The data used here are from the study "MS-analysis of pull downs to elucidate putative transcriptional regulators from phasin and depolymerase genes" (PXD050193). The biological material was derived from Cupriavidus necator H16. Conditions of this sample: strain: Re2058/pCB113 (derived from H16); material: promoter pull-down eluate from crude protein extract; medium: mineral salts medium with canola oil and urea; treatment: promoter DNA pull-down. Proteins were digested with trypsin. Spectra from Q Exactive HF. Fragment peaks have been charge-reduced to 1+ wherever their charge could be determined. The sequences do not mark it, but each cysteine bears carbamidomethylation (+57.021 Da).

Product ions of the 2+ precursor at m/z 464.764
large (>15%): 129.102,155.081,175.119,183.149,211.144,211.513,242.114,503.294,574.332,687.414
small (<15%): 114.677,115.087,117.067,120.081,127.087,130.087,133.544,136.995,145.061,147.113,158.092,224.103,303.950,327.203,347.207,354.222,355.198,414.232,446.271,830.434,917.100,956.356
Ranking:
1) SGPLAGVTAR (0.99)
PTMs: none
Calculated mass: 927.5138 Da
Share of listed intensity explained: 78%
Species: Cupriavidus necator
Neutral mass: 927.513 Da
Order not shown by the fragments: S1-G2, T8-A9
Labelled peaks:
117.067 → a2
127.087 → GP-CO internal
145.061 → b2
155.081 → GP internal
158.092 → y1-NH3
175.119 → y1
183.149 → PL-CO internal
211.144 → PL internal
224.103 → b3-H2O
242.114 → b3
327.203 → a4
347.207 → y3
355.198 → b4
446.271 → y4
503.294 → y5
574.332 → y6
687.414 → y7